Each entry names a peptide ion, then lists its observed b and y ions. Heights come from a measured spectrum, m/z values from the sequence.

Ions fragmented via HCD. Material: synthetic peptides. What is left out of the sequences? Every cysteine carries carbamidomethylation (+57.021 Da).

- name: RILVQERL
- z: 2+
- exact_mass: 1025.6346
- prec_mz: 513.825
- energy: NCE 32
132.10 | 23 <y1+>; 270.19 | 13 <b2+>; 288.20 | 59 <y2+>; 383.28 | 40 <b3+>; 417.25 | 7 <y3+>; 448.28 | 100 <b7++>; 482.34 | 68 <b4+>; 545.30 | 16 <y4+>; 610.40 | 70 <b5+>; 644.37 | 53 <y5+>
739.45 | 90 <b6+>; 757.46 | 94 <y6+>; 870.54 | 71 <y7+>

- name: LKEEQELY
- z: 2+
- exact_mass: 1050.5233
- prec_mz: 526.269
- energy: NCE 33
182.08 | 100 <y1+>; 242.19 | 9 <b2+>; 295.17 | 12 <y2+>; 314.67 | 3 <b5++>; 371.23 | 6 <b3+>; 379.19 | 5 <b6++>; 500.27 | 5 <b4+>; 628.33 | 11 <b5+>; 757.37 | 51 <b6+>; 870.46 | 15 <b7+>
938.45 | 3 <y7+>

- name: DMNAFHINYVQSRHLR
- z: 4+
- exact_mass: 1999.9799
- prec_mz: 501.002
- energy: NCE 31
175.12 | 9 <y1+>; 247.07 | 10 <b2+>; 361.12 | 4 <b3+>; 398.73 | 5 <y6++>; 425.26 | 3 <y3+>; 448.26 | 7 <y7++>; 474.93 | 60 <y11+++>; 523.95 | 34 <y12+++>; 529.80 | 13 <y8++>; 547.63 | 30 <y13+++>
585.64 | 70 <y14+++>; 586.82 | 77 <y9++>; 629.32 | 4 <y15+++>; 643.36 | 100 <y10++>; 711.89 | 79 <y11++>; 785.42 | 30 <y12++>; 820.94 | 3 <y13++>

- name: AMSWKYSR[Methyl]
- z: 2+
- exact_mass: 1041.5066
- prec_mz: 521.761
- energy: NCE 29
189.13 | 7 <y1+>; 203.08 | 26 <b2+>; 276.17 | 7 <y2+>; 284.17 | 4 <y4++>; 290.12 | 14 <b3+>; 377.21 | 17 <y5++>; 420.72 | 93 <y6++>; 439.23 | 55 <y3+>; 486.24 | 37 <y7++>; 567.32 | 68 <y4+>
753.40 | 35 <y5+>; 767.35 | 2 <b6+>; 840.44 | 100 <y6+>; 854.39 | 1 <b7+>; 971.48 | 4 <y7+>

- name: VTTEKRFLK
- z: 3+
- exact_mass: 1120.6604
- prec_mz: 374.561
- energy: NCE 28
147.11 | 10 <y1+>; 201.12 | 6 <b2+>; 260.20 | 2 <y2+>; 346.23 | 6 <y5++>; 407.27 | 1 <y3+>; 410.76 | 7 <y6++>; 461.28 | 47 <y7++>; 511.80 | 100 <y8++>; 563.37 | 7 <y4+>; 691.46 | 14 <y5+>
820.50 | 16 <y6+>; 921.55 | 2 <y7+>

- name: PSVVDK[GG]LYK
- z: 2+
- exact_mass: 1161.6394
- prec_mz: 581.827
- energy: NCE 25
147.11 | 25 <y1+>; 185.09 | 50 <b2+>; 284.16 | 41 <b3+>; 310.18 | 25 <y2+>; 383.23 | 18 <b4+>; 423.26 | 8 <y3+>; 489.78 | 5 <y7++>; 498.26 | 19 <b5+>; 533.30 | 9 <y8++>; 665.40 | 34 <y4+>
740.39 | 9 <b6+>; 780.43 | 60 <y5+>; 853.48 | 22 <b7+>; 879.49 | 100 <y6+>; 978.56 | 88 <y7+>; 1016.54 | 24 <b8+>; 1065.59 | 87 <y8+>

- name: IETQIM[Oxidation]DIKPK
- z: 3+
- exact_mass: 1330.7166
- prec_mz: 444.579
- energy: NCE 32
147.11 | 16 <y1+>; 243.13 | 47 <b2+>; 243.18 | 4 <y4++>; 244.17 | 100 <y2+>; 344.18 | 4 <b3+>; 372.26 | 41 <y3+>; 374.21 | 8 <y6++>; 430.75 | 11 <y7++>; 472.24 | 11 <b4+>; 485.34 | 28 <y4+>
494.78 | 3 <y8++>; 545.30 | 13 <y9++>; 585.32 | 4 <b5+>; 600.37 | 36 <y5+>; 609.82 | 4 <y10++>; 747.41 | 48 <y6+>; 847.39 | 2 <b7+>; 860.49 | 37 <y7+>; 988.55 | 5 <y8+>

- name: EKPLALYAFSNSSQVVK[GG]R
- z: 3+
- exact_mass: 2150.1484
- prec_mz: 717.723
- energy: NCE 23
175.12 | 11 <y1+>; 258.14 | 6 <b2+>; 308.20 | 1 <y4++>; 372.23 | 2 <y5++>; 415.75 | 5 <y6++>; 417.26 | 11 <y2+>; 443.76 | 2 <b8++>; 459.26 | 6 <y7++>; 468.28 | 2 <b4+>; 516.33 | 27 <y3+>
539.32 | 3 <b5+>; 559.80 | 6 <y9++>; 560.81 | 2 <b10++>; 615.39 | 21 <y4+>; 617.83 | 2 <b11++>; 633.33 | 5 <y10++>; 652.40 | 3 <b6+>; 661.34 | 7 <b12++>; 668.85 | 5 <y11++>; 704.86 | 3 <b13++>
743.45 | 15 <y5+>; 750.38 | 7 <y12++>; 768.89 | 4 <b14++>; 806.93 | 8 <y13++>; 815.47 | 3 <b7+>; 818.42 | 4 <b15++>; 830.48 | 16 <y6+>; 842.44 | 7 <y14++>; 867.96 | 2 <b16++>; 886.50 | 6 <b8+>
898.99 | 2 <y15++>; 917.52 | 12 <y7+>; 947.51 | 100 <y16++>; 989.03 | 4 <b17++>; 1031.56 | 6 <y8+>; 1033.57 | 5 <b9+>; 1118.59 | 8 <y9+>; 1120.60 | 3 <b10+>; 1234.65 | 2 <b11+>; 1265.66 | 4 <y10+>
1321.68 | 2 <b12+>; 1336.70 | 3 <y11+>; 1499.76 | 1 <y12+>

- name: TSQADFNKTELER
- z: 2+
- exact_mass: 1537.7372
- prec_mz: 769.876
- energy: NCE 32
175.12 | 36 <y1+>; 189.09 | 16 <b2+>; 304.16 | 13 <y2+>; 317.15 | 17 <b3+>; 388.18 | 14 <b4+>; 417.25 | 26 <y3+>; 445.24 | 3 <y7++>; 503.21 | 14 <b5+>; 518.77 | 12 <y8++>; 546.29 | 23 <y4+>
576.29 | 17 <y9++>; 611.81 | 27 <y10++>; 647.34 | 70 <y5+>; 650.28 | 4 <b6+>; 675.84 | 36 <y11++>; 719.35 | 48 <y12++>; 764.32 | 1 <b7+>; 775.43 | 43 <y6+>; 889.47 | 61 <y7+>; 892.42 | 1 <b8+>
993.46 | 4 <b9+>; 1036.54 | 81 <y8+>; 1122.51 | 4 <b10+>; 1151.57 | 94 <y9+>; 1222.61 | 100 <y10+>; 1350.66 | 14 <y11+>; 1364.63 | 3 <b12+>

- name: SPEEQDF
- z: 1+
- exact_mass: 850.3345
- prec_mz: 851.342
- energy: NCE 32
166.09 | 21 <y1+>; 185.09 | 40 <b2+>; 281.11 | 22 <y2+>; 314.13 | 68 <b3+>; 409.17 | 29 <y3+>; 443.18 | 100 <b4+>; 538.21 | 7 <y4+>; 571.24 | 87 <b5+>; 667.26 | 4 <y5+>; 686.26 | 86 <b6+>
764.31 | 26 <y6+>

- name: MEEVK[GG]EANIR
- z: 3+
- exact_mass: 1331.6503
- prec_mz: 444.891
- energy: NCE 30
175.12 | 20 <y1+>; 261.09 | 40 <b2+>; 288.20 | 13 <y2+>; 366.17 | 1 <b5++>; 390.13 | 32 <b3+>; 402.25 | 38 <y3+>; 422.74 | 26 <y6++>; 472.27 | 19 <y7++>; 473.28 | 78 <y4+>; 489.20 | 9 <b4+>
536.79 | 2 <y8++>; 601.31 | 5 <y9++>; 602.33 | 100 <y5+>; 844.46 | 21 <y6+>; 943.53 | 6 <y7+>

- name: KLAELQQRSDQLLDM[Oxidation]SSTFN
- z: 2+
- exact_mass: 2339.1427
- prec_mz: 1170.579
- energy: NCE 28
242.19 | 9 <b2+>; 313.22 | 18 <b3+>; 442.27 | 18 <b4+>; 555.35 | 18 <b5+>; 649.35 | 18 <b11++>; 683.41 | 18 <b6+>; 702.28 | 27 <y6+>; 705.89 | 18 <b12++>; 762.43 | 18 <b13++>; 811.47 | 27 <b7+>
817.30 | 18 <y7+>; 819.94 | 100 <b14++>; 893.46 | 82 <b15++>; 930.39 | 9 <y8+>; 936.98 | 64 <b16++>; 967.57 | 27 <b8+>; 980.49 | 45 <b17++>; 1031.02 | 73 <b18++>; 1054.60 | 9 <b9+>; 1104.55 | 55 <b19++>
1106.53 | 9 <y19++>; 1169.63 | 82 <b10+>; 1171.53 | 9 <y10+>; 1297.69 | 36 <b11+>; 1410.77 | 36 <b12+>; 1523.85 | 27 <b13+>; 1638.88 | 9 <b14+>

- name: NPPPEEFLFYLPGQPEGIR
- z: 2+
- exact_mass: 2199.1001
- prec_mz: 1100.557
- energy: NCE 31
175.12 | 7 <y1+>; 212.10 | 13 <b2+>; 309.16 | 18 <b3+>; 345.22 | 11 <y3+>; 535.25 | 1 <b5+>; 571.32 | 22 <y5+>; 664.29 | 4 <b6+>; 699.38 | 2 <y6+>; 756.40 | 5 <y7+>; 833.44 | 1 <y14++>
853.45 | 100 <y8+>; 924.45 | 3 <b8+>; 946.48 | 3 <y16++>; 966.54 | 30 <y9+>; 995.01 | 97 <y17++>; 1043.54 | 36 <y18++>; 1071.51 | 2 <b9+>; 1129.60 | 32 <y10+>; 1276.67 | 29 <y11+>; 1347.66 | 2 <b11+>
1389.75 | 15 <y12+>; 1536.82 | 8 <y13+>; 1665.86 | 3 <y14+>; 1891.96 | 6 <y16+>; 1989.01 | 7 <y17+>